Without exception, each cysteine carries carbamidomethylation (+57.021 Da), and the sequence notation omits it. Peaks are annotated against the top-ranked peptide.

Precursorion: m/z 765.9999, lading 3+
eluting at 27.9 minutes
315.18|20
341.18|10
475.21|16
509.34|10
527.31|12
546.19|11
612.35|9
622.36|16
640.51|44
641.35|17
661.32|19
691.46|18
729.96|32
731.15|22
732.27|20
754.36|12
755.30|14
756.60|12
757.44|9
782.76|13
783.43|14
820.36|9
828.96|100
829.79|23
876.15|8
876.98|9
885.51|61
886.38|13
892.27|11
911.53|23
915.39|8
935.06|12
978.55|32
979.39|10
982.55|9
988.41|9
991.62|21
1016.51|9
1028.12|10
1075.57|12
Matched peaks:
mz,ion
315.18,y3
475.21,y4
546.19,y5
661.32,y6
732.27,y7
892.27,y8
691.46,y13^2+
828.96,y15^2+
885.51,y16^2+
935.06,y17^2+
978.55,y18^2+
1028.12,y19^2+
341.18,b3
527.31,b5
755.30,b7
915.39,b8
1016.51,b9
782.76,b14^2+
911.53,b17^2+
991.62,b18^2+
1075.57,b20^2+
988.41,y9-18
509.34,b5-18
622.36,b6-18
982.55,b18-18^2+
612.35,y11^2+ or a6
640.51,b6 or y12^2+
Peptide candidates:
* IQVSVLDCTGCGNCADACPAK - very high, 99%
PTMs: only the fixed ones
Theoretical neutral mass: 2294.9752 Da
Intensity explained: 74%
Bonds covered: 15 of 20
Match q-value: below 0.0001
Protein match: Pyruvate:ferredoxin oxidoreductase (nifJ, A0AAC9W427)
Location: 740-760
Organism: Eubacterium limosum
Measured neutral mass: 2294.978 Da
Stretches of unproven order: I1-Q2, G10-N13, P19-A20

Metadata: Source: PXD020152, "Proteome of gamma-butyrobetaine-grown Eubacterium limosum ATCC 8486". The material is from Eubacterium limosum. Sample details: strain: ATCC 8486; genome: CP019962.1; material: cells; treatment: gamma-butyrobetaine as growth substrate; dose: 50 mM; medium: defined anaerobic low salt medium. Proteins were proteolysed with trypsin. Instrument = Orbitrap Fusion. Expect fragment mass errors of up to 0.5 m/z.